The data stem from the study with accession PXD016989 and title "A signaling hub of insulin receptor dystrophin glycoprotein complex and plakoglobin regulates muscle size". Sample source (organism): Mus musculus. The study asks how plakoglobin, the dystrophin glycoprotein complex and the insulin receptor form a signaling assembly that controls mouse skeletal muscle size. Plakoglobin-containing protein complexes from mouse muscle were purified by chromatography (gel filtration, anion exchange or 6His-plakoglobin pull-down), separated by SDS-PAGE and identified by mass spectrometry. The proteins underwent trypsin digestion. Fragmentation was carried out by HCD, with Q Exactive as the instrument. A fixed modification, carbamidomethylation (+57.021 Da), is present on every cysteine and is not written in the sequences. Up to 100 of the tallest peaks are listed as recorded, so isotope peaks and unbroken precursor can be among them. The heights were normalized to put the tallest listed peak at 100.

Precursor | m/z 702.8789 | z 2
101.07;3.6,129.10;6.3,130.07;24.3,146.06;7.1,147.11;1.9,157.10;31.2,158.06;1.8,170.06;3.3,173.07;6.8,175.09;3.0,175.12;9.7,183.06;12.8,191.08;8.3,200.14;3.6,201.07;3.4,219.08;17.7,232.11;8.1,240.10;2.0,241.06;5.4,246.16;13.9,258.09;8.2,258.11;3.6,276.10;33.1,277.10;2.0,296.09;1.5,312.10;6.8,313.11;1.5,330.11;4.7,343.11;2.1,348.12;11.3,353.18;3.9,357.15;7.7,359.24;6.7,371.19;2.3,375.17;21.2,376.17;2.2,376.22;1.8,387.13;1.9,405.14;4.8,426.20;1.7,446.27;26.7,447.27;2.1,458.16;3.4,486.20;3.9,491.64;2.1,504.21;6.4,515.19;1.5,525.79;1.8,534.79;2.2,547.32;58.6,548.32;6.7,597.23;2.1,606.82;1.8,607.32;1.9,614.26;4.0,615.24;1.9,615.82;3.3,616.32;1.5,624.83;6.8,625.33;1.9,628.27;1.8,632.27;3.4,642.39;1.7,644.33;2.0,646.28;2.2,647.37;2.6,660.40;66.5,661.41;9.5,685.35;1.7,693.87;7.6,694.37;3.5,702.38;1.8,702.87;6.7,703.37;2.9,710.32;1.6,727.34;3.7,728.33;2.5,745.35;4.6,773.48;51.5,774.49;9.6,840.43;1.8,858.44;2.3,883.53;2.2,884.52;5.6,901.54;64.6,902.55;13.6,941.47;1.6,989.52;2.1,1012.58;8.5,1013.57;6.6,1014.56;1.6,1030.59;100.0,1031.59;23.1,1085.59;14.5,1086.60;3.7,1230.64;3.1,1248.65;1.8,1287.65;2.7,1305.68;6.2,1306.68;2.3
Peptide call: VGW[Dioxidation]EQLLTSIAR
Chance of being right: 90%
Mods: dioxidation on W3; Theoretical neutral mass: 1403.7409 Da; Explained intensity: 79%; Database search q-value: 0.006
Interpreted peaks:
1030.59,y9
660.40,y6
901.54,y8
547.32,y5
773.48,y7
276.10,internal-GW[Dioxidation]
157.10,b2
446.27,y4
1031.59,y9 iso1
375.17,b3
246.16,y2
902.55,y8 iso1
348.12,internal-W[Dioxidation]E
175.12,y1
774.49,y7 iso1
661.41,y6 iso1
1012.58,y9-H2O
357.15,b3-H2O
693.87,p-H2O²⁺
624.83,y10²⁺
548.32,y5 iso1
702.87,p²⁺
359.24,y3
1013.57,y9-NH3
504.21,b4
129.10,a2
1305.68,y11
884.52,y8-NH3
405.14,internal-GW[Dioxidation]E
330.11,internal-W[Dioxidation]E-H2O
745.35,b6
614.26,b5-H2O
486.20,b4-H2O
353.18,internal-EQL-H2O
727.34,b6-H2O
258.11,internal-EQ
101.07,imm. Q
694.37,p-H2O²⁺ iso1
632.27,b5
615.82,y10-H2O²⁺
1230.64,b11
1306.68,y11 iso1
371.19,internal-EQL
858.44,b7
883.53,y8-H2O
376.17,b3 iso1
447.27,y4 iso1
277.10,internal-GW[Dioxidation] iso1
644.33,y11-H2O²⁺
240.10,internal-EQ-H2O
625.33,y10²⁺ iso1
387.13,internal-GW[Dioxidation]E-H2O
615.24,b5-NH3
840.43,b7-H2O
1248.65,y10
642.39,y6-H2O
941.47,b8-H2O
1014.56,y9-NH3 iso1
616.32,y10-H2O²⁺ iso1